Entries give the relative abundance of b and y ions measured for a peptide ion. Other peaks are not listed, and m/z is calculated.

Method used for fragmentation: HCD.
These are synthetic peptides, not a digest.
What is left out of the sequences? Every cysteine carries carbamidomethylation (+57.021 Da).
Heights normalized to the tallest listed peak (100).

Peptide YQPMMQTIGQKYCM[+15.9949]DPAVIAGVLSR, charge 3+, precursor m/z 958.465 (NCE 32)
175.119; 21 (y1+)
262.151; 6 (y2+)
292.129; 44 (b2+)
375.235; 12 (y3+)
491.806; 6 (y10++)
531.325; 23 (y5+)
602.362; 33 (y6+)
715.446; 40 (y7+)
814.515; 15 (y8+)
848.431; 10 (y15++)
885.552; 10 (y9+)
940.971; 23 (y17++)
982.604; 100 (y10+)
997.514; 10 (y18++)
1048.037; 12 (y19++)
1097.631; 13 (y11+)
1177.587; 10 (y21++)
1244.667; 4 (y12+)
1291.634; 23 (y23++)
1404.697; 10 (y13+)
1567.761; 8 (y14+)

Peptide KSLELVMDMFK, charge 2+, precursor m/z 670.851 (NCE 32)
147.113; 87 (y1+)
216.134; 29 (b2+)
294.181; 76 (y2+)
329.218; 13 (b3+)
425.222; 58 (y3+)
458.261; 18 (b4+)
540.249; 38 (y4+)
571.345; 22 (b5+)
670.413; 69 (b6+)
770.358; 69 (y6+)
801.454; 9 (b7+)
883.442; 64 (y7+)
916.481; 49 (b8+)
1012.484; 53 (y8+)
1047.521; 31 (b9+)
1125.568; 62 (y9+)
1194.590; 20 (b10+)
1212.600; 100 (y10+)

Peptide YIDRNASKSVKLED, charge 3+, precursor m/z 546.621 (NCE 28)
134.045; 30 (y1+)
263.087; 20 (y2+)
277.155; 20 (b2+)
367.185; 10 (b6++)
409.735; 20 (y7++)
453.251; 20 (y8++)
474.749; 20 (b8++)
504.266; 20 (y4+)
518.265; 30 (b9++)
567.799; 20 (b10++)
603.335; 20 (y5+)
623.841; 20 (y11++)
631.846; 30 (b11++)
662.326; 10 (b5+)
681.355; 90 (y12++)
688.388; 60 (b12++)
690.367; 100 (y6+)
733.363; 30 (b6+)
737.897; 30 (y13++)
752.910; 30 (b13++)
818.462; 20 (y7+)
820.395; 60 (b7+)
905.494; 10 (y8+)

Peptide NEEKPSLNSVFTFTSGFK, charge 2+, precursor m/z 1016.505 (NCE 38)
147.113; 20 (y1+)
244.093; 100 (b2+)
294.181; 18 (y2+)
351.203; 24 (y3+)
373.135; 51 (b3+)
438.235; 39 (y4+)
539.282; 38 (y5+)
686.351; 31 (y6+)
787.398; 35 (y7+)
798.399; 4 (b7+)
830.441; 3 (y15++)
934.467; 40 (y8+)
1033.535; 9 (y9+)
1120.567; 8 (y10+)
1234.610; 12 (y11+)
1347.694; 3 (y12+)
1434.726; 4 (y13+)
1531.779; 19 (y14+)

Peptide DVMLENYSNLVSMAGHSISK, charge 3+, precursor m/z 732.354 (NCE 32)
147.113; 16 (y1+)
215.103; 89 (b2+)
234.145; 16 (y2+)
346.143; 53 (b3+)
434.261; 16 (y4+)
459.227; 16 (b4+)
571.320; 5 (y5+)
628.341; 25 (y6+)
665.843; 15 (y13++)
699.378; 29 (y7+)
747.375; 14 (y14++)
804.396; 19 (y15++)
830.419; 30 (y8+)
868.917; 29 (y16++)
917.451; 100 (y9+)
925.459; 25 (y17++)
990.979; 5 (y18++)
1016.519; 49 (y10+)
1129.603; 18 (y11+)
1243.646; 5 (y12+)
1330.678; 15 (y13+)

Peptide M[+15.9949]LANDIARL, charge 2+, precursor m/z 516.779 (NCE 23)
132.102; 5 (y1+)
261.127; 44 (b2+)
288.203; 5 (y2+)
332.164; 27 (b3+)
359.240; 16 (y3+)
386.719; 2 (y7++)
446.207; 4 (b4+)
451.232; 18 (b8++)
472.324; 12 (y4+)
561.234; 6 (b5+)
587.351; 14 (y5+)
701.394; 58 (y6+)
745.355; 1 (b7+)
772.431; 100 (y7+)
885.515; 10 (y8+)

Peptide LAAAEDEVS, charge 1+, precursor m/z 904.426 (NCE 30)
185.128; 38 (b2+)
205.118; 8 (y2+)
256.166; 100 (b3+)
327.203; 43 (b4+)
456.245; 29 (b5+)
571.272; 53 (b6+)
700.315; 57 (b7+)
720.305; 5 (y7+)
799.383; 14 (b8+)

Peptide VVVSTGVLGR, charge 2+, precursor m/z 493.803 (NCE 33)
175.119; 9 (y1+)
199.144; 49 (b2+)
232.140; 3 (y2+)
298.213; 3 (b3+)
345.224; 5 (y3+)
444.293; 3 (y4+)
501.314; 18 (y5+)
602.362; 21 (y6+)
689.394; 67 (y7+)
788.462; 100 (y8+)
887.531; 6 (y9+)

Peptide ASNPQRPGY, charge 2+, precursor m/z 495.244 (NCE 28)
159.076; 7 (b2+)
182.081; 4 (y1+)
273.119; 7 (b3+)
336.155; 15 (y3+)
359.188; 48 (y6++)
416.209; 20 (y7++)
459.725; 2 (y8++)
492.257; 9 (y4+)
620.315; 8 (y5+)
654.332; 13 (b6+)
717.368; 100 (y6+)
831.411; 11 (y7+)

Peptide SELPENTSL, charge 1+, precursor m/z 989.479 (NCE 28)
217.082; 6 (b2+)
219.134; 1 (y2+)
330.166; 6 (b3+)
427.219; 3 (b4+)
434.225; 5 (y4+)
556.261; 4 (b5+)
660.320; 100 (y6+)
670.304; 4 (b6+)
771.352; 10 (b7+)
773.404; 17 (y7+)
858.384; 3 (b8+)

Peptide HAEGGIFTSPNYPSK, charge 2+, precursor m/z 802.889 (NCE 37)
147.113; 19 (y1+)
209.103; 100 (b2+)
234.145; 31 (y2+)
331.198; 93 (y3+)
338.146; 10 (b3+)
395.167; 3 (b4+)
452.189; 17 (b5+)
494.261; 19 (y4+)
565.273; 34 (b6+)
608.304; 6 (y5+)
705.357; 37 (y6+)
712.341; 14 (b7+)
792.389; 8 (y7+)
813.389; 4 (b8+)
893.436; 7 (y8+)
900.421; 12 (b9+)
1040.505; 5 (y9+)
1111.517; 8 (b11+)
1267.632; 4 (y12+)
1274.580; 4 (b12+)

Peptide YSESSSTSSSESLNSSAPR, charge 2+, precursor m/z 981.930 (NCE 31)
175.119; 23 (y1+)
251.103; 48 (b2+)
272.172; 58 (y2+)
343.209; 20 (y3+)
430.241; 28 (y4+)
517.273; 28 (y5+)
631.316; 40 (y6+)
744.400; 22 (y7+)
831.432; 66 (y8+)
960.474; 61 (y9+)
1047.506; 76 (y10+)
1134.539; 89 (y11+)
1221.571; 100 (y12+)
1322.618; 75 (y13+)
1409.650; 50 (y14+)
1496.682; 56 (y15+)

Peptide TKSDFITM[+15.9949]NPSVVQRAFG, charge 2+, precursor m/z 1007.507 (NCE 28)
230.150; 31 (b2+)
317.182; 8 (b3+)
432.209; 18 (b4+)
450.246; 10 (y4+)
578.305; 24 (y5+)
579.277; 17 (b5+)
677.373; 39 (y6+)
692.361; 39 (b6+)
776.441; 8 (y7+)
793.409; 9 (b7+)
860.938; 11 (b15++)
863.473; 9 (y8+)
896.457; 16 (b16++)
940.444; 11 (b8+)
956.983; 9 (y17++)
960.526; 100 (y9+)
969.991; 21 (b17++)
1054.487; 22 (b9+)
1074.569; 43 (y10+)
1221.604; 28 (y11+)
1322.652; 62 (y12+)
1337.641; 6 (b12+)
1435.736; 16 (y13+)
1436.709; 15 (b13+)
1582.805; 12 (y14+)
1697.832; 8 (y15+)
1720.869; 11 (b15+)
1784.864; 16 (y16+)